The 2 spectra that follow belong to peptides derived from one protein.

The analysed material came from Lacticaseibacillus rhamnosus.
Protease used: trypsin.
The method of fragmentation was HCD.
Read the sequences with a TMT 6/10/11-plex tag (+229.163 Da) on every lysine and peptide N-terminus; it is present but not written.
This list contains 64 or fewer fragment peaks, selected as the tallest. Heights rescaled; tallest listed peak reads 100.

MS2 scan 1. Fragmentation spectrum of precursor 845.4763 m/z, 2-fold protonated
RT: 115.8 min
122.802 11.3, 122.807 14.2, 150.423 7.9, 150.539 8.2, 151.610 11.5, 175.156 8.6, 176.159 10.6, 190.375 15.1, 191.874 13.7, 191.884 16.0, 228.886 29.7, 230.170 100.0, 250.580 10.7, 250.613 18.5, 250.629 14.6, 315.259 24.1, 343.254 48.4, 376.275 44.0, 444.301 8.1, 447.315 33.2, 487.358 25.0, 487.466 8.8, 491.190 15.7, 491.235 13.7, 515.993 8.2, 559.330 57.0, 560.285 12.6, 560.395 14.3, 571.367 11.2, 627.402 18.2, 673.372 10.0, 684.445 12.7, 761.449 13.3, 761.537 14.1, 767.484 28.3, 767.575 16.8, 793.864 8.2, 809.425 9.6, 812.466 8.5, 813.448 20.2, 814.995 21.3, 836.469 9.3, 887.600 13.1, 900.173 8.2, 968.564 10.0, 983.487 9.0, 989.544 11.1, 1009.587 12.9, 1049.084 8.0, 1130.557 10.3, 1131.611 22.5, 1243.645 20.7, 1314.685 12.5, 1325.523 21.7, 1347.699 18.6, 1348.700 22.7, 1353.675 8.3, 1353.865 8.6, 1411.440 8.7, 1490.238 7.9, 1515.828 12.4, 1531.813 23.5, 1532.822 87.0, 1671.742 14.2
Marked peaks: cleaved tag (230.170), a1 (315.259), b1 (343.254), y1 (376.275), b2 (444.301), y2 (447.315), b3 (559.330), y3 (560.395), b5 (809.425), precursor-18^2 (836.469), y7 (968.564), b7 (983.487), b8 (1130.557), y8 (1131.611), b9 (1243.645), b10 (1314.685), y10 (1347.699), y10 isotope (1348.700)
Proposed peptide: ITDYSSSFIAK 99%

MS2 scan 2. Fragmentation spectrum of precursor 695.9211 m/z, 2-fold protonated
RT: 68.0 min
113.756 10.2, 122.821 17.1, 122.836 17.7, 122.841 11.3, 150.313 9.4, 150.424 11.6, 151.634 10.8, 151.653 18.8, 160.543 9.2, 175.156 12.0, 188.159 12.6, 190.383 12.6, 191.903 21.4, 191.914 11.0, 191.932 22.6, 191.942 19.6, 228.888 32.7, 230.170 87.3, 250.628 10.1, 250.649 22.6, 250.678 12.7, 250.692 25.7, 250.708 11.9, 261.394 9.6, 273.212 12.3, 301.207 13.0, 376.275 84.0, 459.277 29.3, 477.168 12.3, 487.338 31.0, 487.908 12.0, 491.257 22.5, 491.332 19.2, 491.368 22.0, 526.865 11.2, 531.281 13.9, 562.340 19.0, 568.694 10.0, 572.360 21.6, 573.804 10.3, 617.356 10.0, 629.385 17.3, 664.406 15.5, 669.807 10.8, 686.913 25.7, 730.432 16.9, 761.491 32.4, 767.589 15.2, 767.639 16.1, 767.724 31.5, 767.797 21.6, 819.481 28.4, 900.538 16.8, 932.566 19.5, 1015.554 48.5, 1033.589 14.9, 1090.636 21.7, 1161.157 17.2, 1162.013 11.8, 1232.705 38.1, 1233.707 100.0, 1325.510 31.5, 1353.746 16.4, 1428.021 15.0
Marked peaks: cleaved tag (230.170), a1 (273.212), b1 (301.207), y1 (376.275), b3 (459.277), y3 (562.340), b4 (572.360), b5 (629.385), precursor-18^2 (686.913), b6 (730.432), y6 (819.481), b8 (900.538), y7 (932.566), b9 (1015.554), y9 (1090.636)
Proposed peptide: AGTIGTVADK 99%

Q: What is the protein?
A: DNA polymerase III PolC-type (polC, A0AB74IC53).

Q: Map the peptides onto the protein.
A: ITDYSSSFIAK (263-273), AGTIGTVADK (996-1005).

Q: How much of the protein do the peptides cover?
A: Covered: 21 of 1444 residues = 1%.